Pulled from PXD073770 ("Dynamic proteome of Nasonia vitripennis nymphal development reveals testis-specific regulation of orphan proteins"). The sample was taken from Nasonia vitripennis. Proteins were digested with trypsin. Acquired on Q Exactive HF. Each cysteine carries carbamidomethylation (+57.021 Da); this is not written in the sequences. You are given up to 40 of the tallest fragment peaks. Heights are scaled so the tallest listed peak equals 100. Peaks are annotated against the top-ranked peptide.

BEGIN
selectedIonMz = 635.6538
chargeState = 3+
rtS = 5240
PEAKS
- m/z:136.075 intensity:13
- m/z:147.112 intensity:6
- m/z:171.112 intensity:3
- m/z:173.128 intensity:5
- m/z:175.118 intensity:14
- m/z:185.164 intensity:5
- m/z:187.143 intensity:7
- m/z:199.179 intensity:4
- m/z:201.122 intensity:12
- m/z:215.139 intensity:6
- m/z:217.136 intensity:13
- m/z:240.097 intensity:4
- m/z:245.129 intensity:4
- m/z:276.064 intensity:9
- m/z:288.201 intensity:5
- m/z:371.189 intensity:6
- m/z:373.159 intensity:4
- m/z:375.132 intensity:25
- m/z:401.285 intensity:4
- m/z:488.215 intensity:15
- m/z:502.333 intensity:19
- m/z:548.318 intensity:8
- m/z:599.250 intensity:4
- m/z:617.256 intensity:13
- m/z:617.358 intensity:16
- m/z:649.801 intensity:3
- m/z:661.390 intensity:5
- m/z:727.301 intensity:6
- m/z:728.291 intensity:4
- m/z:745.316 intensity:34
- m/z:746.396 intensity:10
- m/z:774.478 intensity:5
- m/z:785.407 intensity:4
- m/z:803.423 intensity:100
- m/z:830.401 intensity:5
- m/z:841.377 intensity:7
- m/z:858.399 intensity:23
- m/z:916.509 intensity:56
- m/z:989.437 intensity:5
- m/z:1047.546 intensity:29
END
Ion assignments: 175.118: y1, 288.201: y2, 401.285: y3, 502.333: y4, 617.358: y5, 746.396: y6, 803.423: y7, 916.509: y8, 1047.546: y9, 276.064: b2, 375.132: b3, 488.215: b4, 617.256: b5, 745.316: b6, 858.399: b7, 989.437: b8, 785.407: y7-18, 599.250: b5-18, 727.301: b6-18, 728.291: b6-17, 841.377: b7-17, 830.401: a7, 171.112: internal IG, 187.143: internal TI-28, 215.139: internal TI, 217.136: internal IM-28, 245.129: internal IM, 371.189: internal IEQ
Proposed peptide: CDVIEQIMIGEDTILR
How sure: 99%
Calculated monoisotopic mass: 1903.9383 Da
Mass error: +0.6 ppm
Backbone bonds with an ion: 14 of 15
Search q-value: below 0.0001
Protein match: T-complex protein 1 subunit beta (A0A7M7LNN9)
Residues: 345-360
Precursor neutral mass: 1903.940 Da